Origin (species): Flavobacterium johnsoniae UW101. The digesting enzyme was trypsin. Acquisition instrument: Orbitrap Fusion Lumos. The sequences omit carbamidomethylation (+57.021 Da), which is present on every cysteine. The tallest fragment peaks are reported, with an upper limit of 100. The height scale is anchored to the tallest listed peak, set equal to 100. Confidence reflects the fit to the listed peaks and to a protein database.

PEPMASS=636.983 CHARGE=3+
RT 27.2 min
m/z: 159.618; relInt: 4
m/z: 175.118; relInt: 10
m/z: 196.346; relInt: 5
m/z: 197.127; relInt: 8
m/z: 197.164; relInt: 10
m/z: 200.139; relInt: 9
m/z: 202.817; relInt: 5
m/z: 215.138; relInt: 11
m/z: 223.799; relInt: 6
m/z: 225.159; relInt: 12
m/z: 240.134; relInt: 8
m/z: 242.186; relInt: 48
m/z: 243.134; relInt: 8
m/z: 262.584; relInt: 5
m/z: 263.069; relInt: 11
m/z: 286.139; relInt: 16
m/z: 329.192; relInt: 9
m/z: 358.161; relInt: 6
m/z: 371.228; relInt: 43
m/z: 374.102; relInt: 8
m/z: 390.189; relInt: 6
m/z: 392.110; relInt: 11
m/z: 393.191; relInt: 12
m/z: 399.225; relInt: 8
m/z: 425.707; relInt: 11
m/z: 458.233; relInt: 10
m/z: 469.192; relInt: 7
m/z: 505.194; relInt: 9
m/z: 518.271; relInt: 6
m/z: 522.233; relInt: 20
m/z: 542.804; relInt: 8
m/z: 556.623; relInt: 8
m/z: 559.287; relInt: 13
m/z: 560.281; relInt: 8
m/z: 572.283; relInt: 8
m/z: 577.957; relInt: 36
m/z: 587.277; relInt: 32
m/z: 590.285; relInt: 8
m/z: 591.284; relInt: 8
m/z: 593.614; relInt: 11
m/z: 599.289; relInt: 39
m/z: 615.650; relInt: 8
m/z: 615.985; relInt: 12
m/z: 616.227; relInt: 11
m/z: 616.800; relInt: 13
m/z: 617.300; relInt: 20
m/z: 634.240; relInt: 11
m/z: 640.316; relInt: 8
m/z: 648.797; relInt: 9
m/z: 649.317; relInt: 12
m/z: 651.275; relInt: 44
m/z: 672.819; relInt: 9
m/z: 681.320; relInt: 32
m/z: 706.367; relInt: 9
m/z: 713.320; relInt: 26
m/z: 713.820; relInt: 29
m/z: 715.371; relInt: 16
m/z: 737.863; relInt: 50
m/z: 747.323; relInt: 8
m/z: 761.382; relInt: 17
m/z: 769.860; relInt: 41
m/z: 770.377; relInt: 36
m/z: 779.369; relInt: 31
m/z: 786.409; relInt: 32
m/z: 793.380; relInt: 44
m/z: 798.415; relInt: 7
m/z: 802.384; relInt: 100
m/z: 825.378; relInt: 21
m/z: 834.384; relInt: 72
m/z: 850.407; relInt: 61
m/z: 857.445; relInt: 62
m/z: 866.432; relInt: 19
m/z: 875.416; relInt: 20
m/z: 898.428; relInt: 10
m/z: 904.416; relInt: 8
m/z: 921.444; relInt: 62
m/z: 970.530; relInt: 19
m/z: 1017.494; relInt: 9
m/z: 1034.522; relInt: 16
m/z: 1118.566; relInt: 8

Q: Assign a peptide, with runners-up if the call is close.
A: LKELEDM(ox)IAAKEEAM(ox)R
Est. probability: 99%

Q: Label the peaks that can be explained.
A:
175.118 y(1)
225.159 b(2)-NH3
242.186 b(2)
329.192 y(3)-CH4SO
358.161 int(LED)
371.228 b(3)
374.102 int(EDM(ox)-H2O)
390.189 y(6)^2
392.110 int(EDM(ox))
393.191 y(3)
425.707 y(7)^2
458.233 y(4)-CH4SO
505.194 int(LEDM(ox))
522.233 y(4)
559.287 y(10)-CH4SO^2
587.277 y(5)-CH4SO
591.284 y(10)^2
599.289 y(15)^3
615.650 precursor-CH4SO^3
615.985 precursor-CH4SO^3+i
616.800 y(11)-CH4SO^2
617.300 y(11)-CH4SO^2+i
648.797 y(11)^2
651.275 y(5)
681.320 y(12)-CH4SO^2
713.320 y(12)^2
713.820 y(12)^2+i
715.371 y(6)-CH4SO
737.863 y(13)-CH4SO^2
769.860 y(13)^2
779.369 y(6)
786.409 y(7)-CH4SO
802.384 y(14)-CH4SO^2
825.378 y(14)-H2O^2
834.384 y(14)^2
850.407 y(7)
857.445 y(8)-CH4SO
866.432 y(15)-CH4SO^2
875.416 b(7)
898.428 y(15)^2
904.416 y(8)-NH3
921.444 y(8)
970.530 y(9)-CH4SO
1017.494 y(9)-NH3
1034.522 y(9)